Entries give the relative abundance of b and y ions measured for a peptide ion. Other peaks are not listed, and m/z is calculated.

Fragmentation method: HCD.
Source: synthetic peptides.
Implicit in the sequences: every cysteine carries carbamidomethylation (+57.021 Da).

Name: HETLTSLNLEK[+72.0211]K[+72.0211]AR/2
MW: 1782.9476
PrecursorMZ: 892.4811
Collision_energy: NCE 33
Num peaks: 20
175.119 196 y(1)
246.156 42 y(2)
267.109 999 b(2)
368.156 201 b(3)
446.272 77 y(3)
481.241 82 b(4)
582.288 43 b(5)
646.388 170 y(4)
669.320 61 b(6)
775.431 136 y(5)
782.404 28 b(7)
888.515 172 y(6)
1002.558 351 y(7)
1115.642 250 y(8)
1138.574 43 b(10)
1202.674 534 y(9)
1303.722 675 y(10)
1416.806 297 y(11)
1517.853 978 y(12)
1646.896 377 y(13)

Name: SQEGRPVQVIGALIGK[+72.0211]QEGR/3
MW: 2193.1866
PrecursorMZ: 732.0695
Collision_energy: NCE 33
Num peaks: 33
175.119 140 y(1)
216.098 101 b(2)
232.140 104 y(2)
345.140 14 b(3)
345.182 22 y(5)(2+)
361.183 62 y(3)
430.235 47 y(7)(2+)
441.725 287 b(8)(2+)
489.242 98 y(4)
491.259 270 b(9)(2+)
547.801 38 b(10)(2+)
558.263 47 b(5)
576.312 227 b(11)(2+)
611.831 136 b(12)(2+)
668.373 24 b(13)(2+)
689.358 140 y(5)
746.379 999 y(6)
754.384 51 b(7)
859.463 532 y(7)
882.443 189 b(8)
925.534 38 y(17)(2+)
972.547 197 y(8)
981.511 257 b(9)
990.055 105 y(18)(2+)
1043.584 85 y(9)
1094.595 76 b(10)
1100.606 526 y(10)
1151.617 48 b(11)
1213.690 123 y(11)
1222.654 189 b(12)
1312.758 23 y(12)
1335.738 121 b(13)
1448.822 29 b(14)

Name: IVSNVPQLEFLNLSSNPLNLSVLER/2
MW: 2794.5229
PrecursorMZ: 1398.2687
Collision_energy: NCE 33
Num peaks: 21
175.119 387 y(1)
213.160 497 b(2)
300.192 186 b(3)
304.162 129 y(2)
414.235 374 b(4)
417.246 315 y(3)
513.303 387 b(5)
516.314 118 y(4)
603.346 498 y(5)
716.430 275 y(6)
830.473 282 y(7)
980.541 123 b(9)
1040.610 999 y(9)
1154.653 309 y(10)
1241.685 474 y(11)
1328.717 924 y(12)
1441.801 361 y(13)
1555.844 719 y(14)
1668.928 301 y(15)
1815.996 276 y(16)
1945.039 167 y(17)

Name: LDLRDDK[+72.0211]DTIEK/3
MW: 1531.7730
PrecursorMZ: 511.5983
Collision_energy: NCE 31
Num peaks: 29
147.113 250 y(1)
229.118 198 b(2)
245.647 8 y(4)(2+)
249.655 6 b(4)(2+)
276.155 191 y(2)
307.169 2 b(5)(2+)
342.202 8 b(3)
364.682 10 b(6)(2+)
389.239 66 y(3)
460.732 2 y(7)(2+)
464.740 5 b(7)(2+)
490.287 164 y(4)
498.303 7 b(4)
522.254 27 b(8)(2+)
572.778 11 b(9)(2+)
596.296 71 y(9)(2+)
605.314 133 y(5)
613.330 18 b(5)
652.838 695 y(10)(2+)
693.841 4 b(11)(2+)
710.352 999 y(11)(2+)
728.357 51 b(6)
805.430 37 y(6)
920.457 11 y(7)
928.473 17 b(7)
1035.484 14 y(8)
1043.500 16 b(8)
1144.548 65 b(9)
1257.632 7 b(10)

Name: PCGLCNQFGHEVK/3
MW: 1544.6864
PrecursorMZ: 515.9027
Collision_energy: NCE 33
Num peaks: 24
147.113 581 y(1)
246.181 295 y(2)
256.645 71 y(4)(2+)
258.091 372 b(2)
285.156 73 y(5)(2+)
315.112 409 b(3)
358.690 82 y(6)(2+)
375.224 148 y(3)
422.719 167 y(7)(2+)
428.196 927 b(4)
512.283 199 y(4)
559.756 55 y(9)(2+)
569.304 999 y(5)
586.242 86 b(10)(2+)
588.227 478 b(5)
644.809 103 y(11)(2+)
650.763 113 b(11)(2+)
702.270 174 b(6)
716.373 692 y(6)
724.824 140 y(12)(2+)
830.328 129 b(7)
844.431 125 y(7)
958.474 177 y(8)
1118.505 129 y(9)

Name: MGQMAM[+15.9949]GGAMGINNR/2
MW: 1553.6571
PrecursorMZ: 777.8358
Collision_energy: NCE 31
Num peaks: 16
175.119 408 y(1)
189.069 96 b(2)
289.162 64 y(2)
317.128 999 b(3)
403.205 512 y(3)
519.205 148 b(5)
554.255 110 y(11)(2+)
573.310 357 y(5)
704.351 279 y(6)
775.388 90 y(7)
780.284 31 b(8)
832.409 155 y(8)
889.431 646 y(9)
1036.466 483 y(10)
1107.503 329 y(11)
1238.544 68 y(12)

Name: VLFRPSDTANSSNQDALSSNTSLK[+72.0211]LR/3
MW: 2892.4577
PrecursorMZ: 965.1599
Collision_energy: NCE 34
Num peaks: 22
175.119 384 y(1)
213.160 255 b(2)
288.203 177 y(2)
488.319 175 y(3)
516.329 202 b(4)
601.403 81 y(4)
688.435 138 y(5)
789.483 111 y(6)
815.441 171 b(7)
903.526 126 y(7)
916.489 94 b(8)
987.526 255 b(9)
990.558 403 y(8)
1077.590 999 y(9)
1101.569 287 b(10)
1188.601 87 b(11)
1190.674 334 y(10)
1261.711 223 y(11)
1275.633 101 b(12)
1376.738 181 y(12)
1389.676 93 b(13)
1632.761 74 b(15)

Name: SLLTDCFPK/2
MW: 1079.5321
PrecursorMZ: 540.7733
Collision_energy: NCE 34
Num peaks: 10
147.113 283 y(1)
201.123 743 b(2)
244.166 611 y(2)
314.207 82 b(3)
391.234 177 y(3)
440.715 21 y(7)(2+)
551.265 277 y(4)
666.292 288 y(5)
767.339 999 y(6)
880.423 845 y(7)

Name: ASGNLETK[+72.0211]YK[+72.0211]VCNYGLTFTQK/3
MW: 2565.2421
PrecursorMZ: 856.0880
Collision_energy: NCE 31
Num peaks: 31
138.089 35 y(2)(2+)
147.113 434 y(1)
159.076 311 b(2)
216.098 60 b(3)
275.171 183 y(2)
330.141 192 b(4)
376.219 411 y(3)
437.219 39 b(8)(2+)
443.225 283 b(5)
479.256 56 y(8)(2+)
518.751 27 b(9)(2+)
523.287 300 y(4)
572.267 415 b(6)
618.809 48 b(10)(2+)
624.335 290 y(5)
668.343 94 b(11)(2+)
673.315 294 b(7)
737.419 323 y(6)
794.441 999 y(7)
873.431 212 b(8)
915.422 26 b(15)(2+)
957.504 312 y(8)
997.998 8 y(15)(2+)
1036.495 228 b(9)
1062.520 32 y(16)(2+)
1071.547 322 y(9)
1096.022 10 b(18)(2+)
1119.062 111 y(17)(2+)
1210.576 46 b(20)(2+)
1236.611 15 b(10)
1248.110 35 y(20)(2+)

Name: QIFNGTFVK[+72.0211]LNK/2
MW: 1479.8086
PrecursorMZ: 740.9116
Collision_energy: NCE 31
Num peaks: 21
147.113 396 y(1)
242.150 973 b(2)
261.156 790 y(2)
374.240 655 y(3)
389.218 171 b(3)
410.750 17 y(6)(2+)
461.274 18 y(7)(2+)
546.806 3 y(9)(2+)
574.356 999 y(4)
610.837 3 b(10)(2+)
661.330 20 b(6)
673.424 408 y(5)
820.493 431 y(6)
907.467 72 b(8)
921.540 153 y(7)
978.562 677 y(8)
1092.605 455 y(9)
1107.583 4 b(9)
1239.673 823 y(10)
1334.710 13 b(11)
1352.757 26 y(11)

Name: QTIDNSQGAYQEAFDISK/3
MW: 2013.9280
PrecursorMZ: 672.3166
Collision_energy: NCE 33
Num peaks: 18
147.113 397 y(1)
230.114 182 b(2)
234.145 639 y(2)
343.198 103 b(3)
347.229 402 y(3)
458.225 97 b(4)
462.256 469 y(4)
572.267 191 b(5)
609.324 549 y(5)
659.299 273 b(6)
680.361 788 y(6)
809.404 999 y(7)
844.380 182 b(8)
915.417 177 b(9)
937.463 446 y(8)
1100.526 657 y(9)
1171.563 116 y(10)
1228.584 331 y(11)

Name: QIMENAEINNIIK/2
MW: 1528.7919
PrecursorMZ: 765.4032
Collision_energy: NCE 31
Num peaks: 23
147.113 850 y(1)
242.150 875 b(2)
260.197 681 y(2)
373.190 444 b(3)
373.281 103 y(3)
487.324 264 y(4)
502.233 113 b(4)
601.367 611 y(5)
616.276 38 b(5)
644.832 102 y(11)(2+)
687.313 11 b(6)
714.451 766 y(6)
816.356 95 b(7)
843.493 907 y(7)
914.531 536 y(8)
929.440 24 b(8)
1028.573 795 y(9)
1043.483 7 b(9)
1157.526 28 b(10)
1157.616 523 y(10)
1270.610 55 b(11)
1288.657 999 y(11)
1401.741 28 y(12)

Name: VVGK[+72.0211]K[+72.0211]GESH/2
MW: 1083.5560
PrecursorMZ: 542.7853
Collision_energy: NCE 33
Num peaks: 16
156.077 125 y(1)
199.144 203 b(2)
243.109 146 y(2)
256.166 31 b(3)
357.213 45 b(6)(2+)
372.151 36 y(3)
415.206 69 y(6)(2+)
429.173 298 y(4)
443.717 114 y(7)(2+)
456.282 32 b(4)
465.251 72 b(8)(2+)
493.251 119 y(8)(2+)
629.289 398 y(5)
829.405 89 y(6)
886.427 999 y(7)
985.495 106 y(8)

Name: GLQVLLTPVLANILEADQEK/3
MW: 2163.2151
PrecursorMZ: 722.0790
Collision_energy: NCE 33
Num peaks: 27
147.113 68 y(1)
171.113 254 b(2)
276.155 66 y(2)
299.171 759 b(3)
398.240 315 b(4)
404.214 139 y(3)
511.324 222 b(5)
519.241 205 y(4)
590.278 388 y(5)
624.408 125 b(6)
719.321 537 y(6)
720.391 94 y(13)(2+)
725.456 136 b(7)
770.914 31 y(14)(2+)
822.508 59 b(8)
832.405 999 y(7)
921.577 57 b(9)
945.489 178 y(8)
1034.661 18 b(10)
1059.532 320 y(9)
1105.698 18 b(11)
1130.569 334 y(10)
1219.741 19 b(12)
1243.653 249 y(11)
1342.721 53 y(12)
1439.774 160 y(13)
1540.822 17 y(14)